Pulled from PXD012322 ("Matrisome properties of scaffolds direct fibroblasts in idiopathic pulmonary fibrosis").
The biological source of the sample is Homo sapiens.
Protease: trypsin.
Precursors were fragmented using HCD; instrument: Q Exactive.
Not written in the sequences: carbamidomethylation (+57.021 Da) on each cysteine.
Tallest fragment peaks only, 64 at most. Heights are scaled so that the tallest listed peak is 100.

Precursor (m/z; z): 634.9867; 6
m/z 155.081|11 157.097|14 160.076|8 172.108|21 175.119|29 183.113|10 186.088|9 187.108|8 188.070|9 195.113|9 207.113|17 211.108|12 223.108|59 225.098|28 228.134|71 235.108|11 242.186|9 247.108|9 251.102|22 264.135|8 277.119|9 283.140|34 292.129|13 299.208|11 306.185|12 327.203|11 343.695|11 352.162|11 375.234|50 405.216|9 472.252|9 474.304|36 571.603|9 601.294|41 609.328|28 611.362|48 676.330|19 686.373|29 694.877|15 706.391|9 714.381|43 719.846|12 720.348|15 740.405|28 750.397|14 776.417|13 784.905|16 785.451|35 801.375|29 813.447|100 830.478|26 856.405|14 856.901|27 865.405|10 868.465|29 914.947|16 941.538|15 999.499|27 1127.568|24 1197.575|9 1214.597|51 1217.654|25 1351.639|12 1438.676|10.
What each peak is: 175.12: y1, 375.23: y3, 474.30: y4, 611.36: y5, 306.19: y5^2, 740.41: y6, 868.47: y7, 999.50: y8, 1127.57: y9, 1214.60: y10, 1351.64: y11, 676.33: y11^2, 1438.68: y12, 719.85: y12^2, 801.38: y13^2, 865.41: y14^2, 914.95: y15^2, 472.25: b4, 601.29: b5, 714.38: b6, 813.45: b7, 941.54: b8, 1217.65: b10, 609.33: b10^2, 686.37: b12^2, 750.40: b13^2, 1197.58: y10-17, 856.41: y14-18^2, 856.90: y14-17^2, 183.11: b2-18, 784.91: b14-18^2, 785.45: a7, 155.08: internal PG, 157.10: internal GV, 186.09: internal GQ, 187.11: internal VS, 207.11: internal YA-28, 223.11: internal SY-28, 225.10: internal SH, 228.13: internal VQ, 235.11: internal YA, 251.10: internal SY, 264.14: internal QY-28, 277.12: internal FE, 283.14: internal PGQ, 292.13: internal QY, 327.20: internal VVQ, 405.22: internal KFE, 720.35: y12^2 13C
Top candidate: LSRDELVKFEPGQSYAGVVQYSHSQMQEHVSLR
Confidence: 0.99
Lower-ranked matches: none found
Chemical formula: C166H258N48O53S; Monoisotopic mass: 3803.8690 Da; Mass error: +2.0 ppm; Explained intensity: 87%; Backbone bonds with an ion: 22 of 32; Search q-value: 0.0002; Protein: Collagen alpha-1(VI) chain (COL6A1, P12109); Location: 645-677; Protein's organism: Homo sapiens; Measured neutral mass: 3803.877 Da; Order not shown by the fragments: L1-D4, F9-E10, P11-G12, S14-V18, S31-L32